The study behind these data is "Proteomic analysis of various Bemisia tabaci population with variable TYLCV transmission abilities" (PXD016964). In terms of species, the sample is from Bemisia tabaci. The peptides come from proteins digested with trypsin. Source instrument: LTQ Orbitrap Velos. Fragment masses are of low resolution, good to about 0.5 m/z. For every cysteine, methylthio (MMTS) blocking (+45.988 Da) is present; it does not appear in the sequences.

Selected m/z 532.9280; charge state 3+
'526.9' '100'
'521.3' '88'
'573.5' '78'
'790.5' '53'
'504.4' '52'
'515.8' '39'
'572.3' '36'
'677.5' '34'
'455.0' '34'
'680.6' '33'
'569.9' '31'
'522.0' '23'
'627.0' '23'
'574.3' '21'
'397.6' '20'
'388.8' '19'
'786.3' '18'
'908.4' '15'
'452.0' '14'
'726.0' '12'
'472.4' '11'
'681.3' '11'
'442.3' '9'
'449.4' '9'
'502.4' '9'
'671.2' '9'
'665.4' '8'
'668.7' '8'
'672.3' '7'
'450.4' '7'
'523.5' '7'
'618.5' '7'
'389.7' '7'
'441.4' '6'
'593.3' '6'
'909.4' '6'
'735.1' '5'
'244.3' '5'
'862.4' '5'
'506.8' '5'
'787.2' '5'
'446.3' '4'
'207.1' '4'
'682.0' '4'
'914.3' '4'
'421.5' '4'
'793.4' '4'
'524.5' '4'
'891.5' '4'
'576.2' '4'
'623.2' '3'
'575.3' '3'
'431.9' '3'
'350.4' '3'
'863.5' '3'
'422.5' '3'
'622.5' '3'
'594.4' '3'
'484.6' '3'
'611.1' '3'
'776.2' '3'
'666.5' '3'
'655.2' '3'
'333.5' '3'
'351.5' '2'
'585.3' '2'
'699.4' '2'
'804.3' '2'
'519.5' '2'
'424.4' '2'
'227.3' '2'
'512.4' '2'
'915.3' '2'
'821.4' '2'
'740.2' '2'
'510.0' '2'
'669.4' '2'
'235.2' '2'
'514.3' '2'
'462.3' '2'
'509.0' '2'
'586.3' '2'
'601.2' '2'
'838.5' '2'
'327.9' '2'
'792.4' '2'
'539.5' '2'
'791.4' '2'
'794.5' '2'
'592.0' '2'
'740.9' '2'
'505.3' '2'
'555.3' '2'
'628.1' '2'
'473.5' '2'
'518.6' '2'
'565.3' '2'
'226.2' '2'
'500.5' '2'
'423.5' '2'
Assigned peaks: 502.4 = y4, 665.4 = y5, 793.4 = y6, 397.6 = y6^2+, 908.4 = y7, 455.0 = y7^2+, 504.4 = y8^2+, 569.9 = y9^2+, 627.0 = y10^2+, 677.5 = y11^2+, 452.0 = y11^3+, 804.3 = b7, 671.2 = b6-H2O, 786.3 = b7-H2O, 726.0 = b12^2+ or y12-H2O^2+, 526.9 = parent-H2O^3+, 666.5 = y5 isotope, 787.2 = b7-H2O isotope, 794.5 = y6 isotope, 909.4 = y7 isotope
First choice: QDTNMVDQYLNKK
Conf.: 99%
Chemical formula: C67H109N19O24S
Calculated monoisotopic mass: 1595.7614 Da
Precursor mass error: +0.5 ppm
Intensity explained: 38%
Bonds covered: 8 of 12
Neutral mass: 1595.762 Da